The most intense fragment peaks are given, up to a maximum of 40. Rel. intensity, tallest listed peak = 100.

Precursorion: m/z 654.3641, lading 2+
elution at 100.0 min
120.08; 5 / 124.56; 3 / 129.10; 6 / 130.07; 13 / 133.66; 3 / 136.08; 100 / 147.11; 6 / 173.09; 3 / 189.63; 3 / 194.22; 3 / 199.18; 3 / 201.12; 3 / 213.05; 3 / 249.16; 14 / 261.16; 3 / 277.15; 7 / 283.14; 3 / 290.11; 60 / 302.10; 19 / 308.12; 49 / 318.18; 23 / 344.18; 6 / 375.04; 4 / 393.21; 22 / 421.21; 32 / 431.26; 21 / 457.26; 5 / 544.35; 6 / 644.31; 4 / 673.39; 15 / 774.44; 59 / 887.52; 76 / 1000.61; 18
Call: GSYIITEILGNK - very strong, 99%
Modified residues: none
Chemical formula: C59H98N14O19
Error: +0.3 ppm
Bonds covered: 9 of 11
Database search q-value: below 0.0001
Source protein: Ferrous iron transport protein A (BSQ49_08550, A0A3Q8CDW0)
Location: 11-22
Species: Liquorilactobacillus hordei
Measured neutral mass: 1306.714 Da
Order not fixed by the main ion series: G1-Y3
Fragment annotation:
129.10: y1-H2O
136.08: immonium Y
147.11: y1
249.16: internal-YI-CO
261.16: y2
277.15: internal-YI
290.11: b3-H2O
308.12: b3
318.18: y3
344.18: internal-ITE
393.21: a4
421.21: b4
431.26: y4
457.26: internal-IITE
544.35: y5
673.39: y6
774.44: y7
887.52: y8
1000.61: y9

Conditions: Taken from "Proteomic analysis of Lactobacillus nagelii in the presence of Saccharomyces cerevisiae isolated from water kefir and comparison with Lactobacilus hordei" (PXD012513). Conditions of this sample: organism: Liquorilactobacillus hordei; strain: TMW 1.1822; material: whole culture cells; treatment: none (single culture); time: 10 hour; medium: water kefir medium. Digestion of the proteins employed trypsin. MS instrument: Q Exactive HF | fragmentation: HCD.